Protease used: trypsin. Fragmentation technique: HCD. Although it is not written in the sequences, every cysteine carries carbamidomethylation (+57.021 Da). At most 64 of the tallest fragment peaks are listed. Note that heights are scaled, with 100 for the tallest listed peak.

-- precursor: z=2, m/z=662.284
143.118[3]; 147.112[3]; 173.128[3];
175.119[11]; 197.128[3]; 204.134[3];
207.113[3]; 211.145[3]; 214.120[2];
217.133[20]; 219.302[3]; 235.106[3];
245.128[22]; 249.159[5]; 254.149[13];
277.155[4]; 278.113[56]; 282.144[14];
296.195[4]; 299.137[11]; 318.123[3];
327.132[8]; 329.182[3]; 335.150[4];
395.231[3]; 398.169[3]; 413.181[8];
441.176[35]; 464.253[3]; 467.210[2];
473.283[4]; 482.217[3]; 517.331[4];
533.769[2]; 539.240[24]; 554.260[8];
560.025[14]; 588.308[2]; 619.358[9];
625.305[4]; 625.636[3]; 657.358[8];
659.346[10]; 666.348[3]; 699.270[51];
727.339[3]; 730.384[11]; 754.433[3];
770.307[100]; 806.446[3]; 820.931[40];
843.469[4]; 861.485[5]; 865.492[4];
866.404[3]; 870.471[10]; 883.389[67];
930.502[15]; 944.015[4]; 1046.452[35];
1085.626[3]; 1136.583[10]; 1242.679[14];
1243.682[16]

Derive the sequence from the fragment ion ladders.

The precursor's neutral mass is 1322.553 Da, given m/z 662.284 and charge 2+.

y ions: C-terminus first, starting mass water plus a proton (19.018):
y1 175.119: +156.101 = R
y2 335.150: +160.031 = C(+57.02)
y3 482.217: +147.067 = F
y4 539.240: +57.023 = G
y5 699.270: +160.030 = C(+57.02)
y6 770.307: +71.037 = A
y7 883.389: +113.082 = L/I
y8 1046.452: +163.063 = Y
Beyond the last y ion, up to the whole peptide (MH+): 277.11 = a mass that would fit N + Y

Starting from a proton (1.007), the b series reads from the N-terminus:
b2 278.113: +277.106 = a mass that would fit N + Y
b3 441.176: +163.063 = Y
b4 554.260: +113.084 = L/I

Combined: {277.106}YLACGFCR. These steps give only the mass of each gap. L stands for leucine or isoleucine, which have the same mass.

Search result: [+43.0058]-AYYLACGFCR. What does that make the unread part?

277.106 Da is [+43.0058]-AY, whose residues add up to 277.106.
The peptide's calculated mass is 1322.554 Da.

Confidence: 99%
Fragment assignments: 770.307: y6, 883.389: y7, 278.113: b2, 699.270: y5, 1046.452: y8, 441.176: b3, 539.240: y4, 175.119: y1, 299.137: int(YY-CO), 554.260: b4, 327.132: int(YY), 413.181: a3, 249.159: int(YL-CO), 277.155: int(YL), 335.150: y2, 482.217: y3, 318.123: y2-NH3